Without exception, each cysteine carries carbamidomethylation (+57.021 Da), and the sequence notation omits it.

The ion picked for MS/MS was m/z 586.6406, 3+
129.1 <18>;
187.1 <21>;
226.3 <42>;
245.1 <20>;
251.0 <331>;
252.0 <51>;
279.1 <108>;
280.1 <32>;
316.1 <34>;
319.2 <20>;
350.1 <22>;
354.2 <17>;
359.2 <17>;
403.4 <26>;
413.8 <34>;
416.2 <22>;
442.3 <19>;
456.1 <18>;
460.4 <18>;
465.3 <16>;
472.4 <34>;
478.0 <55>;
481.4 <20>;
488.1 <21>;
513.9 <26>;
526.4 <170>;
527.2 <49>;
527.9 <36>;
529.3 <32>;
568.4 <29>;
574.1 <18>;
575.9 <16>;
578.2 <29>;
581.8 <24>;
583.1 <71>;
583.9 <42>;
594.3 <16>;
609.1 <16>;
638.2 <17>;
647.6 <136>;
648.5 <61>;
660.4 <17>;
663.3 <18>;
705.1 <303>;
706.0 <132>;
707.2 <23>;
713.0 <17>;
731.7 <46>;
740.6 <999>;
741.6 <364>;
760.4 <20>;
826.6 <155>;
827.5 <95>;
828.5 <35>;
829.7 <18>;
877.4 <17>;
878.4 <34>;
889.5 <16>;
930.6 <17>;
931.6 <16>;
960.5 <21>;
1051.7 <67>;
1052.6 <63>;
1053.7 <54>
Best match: DYADELPKPEQLAIR 99%
Mods: none; Monoisotopic mass: 1756.8996 Da; Cleavages seen: 8 of 14; From protein: E3 SUMO-protein ligase RanBP2 (RANBP2, P49792); Protein's organism: Homo sapiens; Residues the ladder does not order: D1-Y2, P9-Q11, L12-R15
Labelled peaks:
129.1 <18> [?];
187.1 <21> [?];
226.3 <42> [?];
245.1 <20> [?];
251.0 <331> [a2];
252.0 <51> [?];
279.1 <108> [b2];
280.1 <32> [?];
316.1 <34> [?];
319.2 <20> [?];
350.1 <22> [b3];
354.2 <17> [?];
359.2 <17> [?];
403.4 <26> [?];
413.8 <34> [y7(2+)];
416.2 <22> [?];
442.3 <19> [?];
456.1 <18> [?];
460.4 <18> [?];
465.3 <16> [?];
472.4 <34> [y4];
478.0 <55> [y8(2+)];
481.4 <20> [?];
488.1 <21> [?];
513.9 <26> [?];
526.4 <170> [y9(2+)];
527.2 <49> [?];
527.9 <36> [?];
529.3 <32> [?];
568.4 <29> [?];
574.1 <18> [?];
575.9 <16> [?];
578.2 <29> [?];
581.8 <24> [?];
583.1 <71> [y10(2+)];
583.9 <42> [?];
594.3 <16> [?];
609.1 <16> [?];
638.2 <17> [?];
647.6 <136> [y11(2+)];
648.5 <61> [?];
660.4 <17> [?];
663.3 <18> [?];
705.1 <303> [y12(2+)];
706.0 <132> [?];
707.2 <23> [?];
713.0 <17> [?];
731.7 <46> [?];
740.6 <999> [y13(2+)];
741.6 <364> [?];
760.4 <20> [?];
826.6 <155> [y7];
827.5 <95> [y7 13C];
828.5 <35> [?];
829.7 <18> [?];
877.4 <17> [?];
878.4 <34> [?];
889.5 <16> [?];
930.6 <17> [?];
931.6 <16> [?];
960.5 <21> [?];
1051.7 <67> [y9];
1052.6 <63> [?];
1053.7 <54> [?]

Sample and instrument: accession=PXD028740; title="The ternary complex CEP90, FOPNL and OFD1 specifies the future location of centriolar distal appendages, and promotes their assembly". Organism(s): Homo sapiens. The protease here was trypsin. Acquisition details: instrument Orbitrap Fusion, fragmentation CID. The fragment scans are low resolution (about ±0.5 m/z).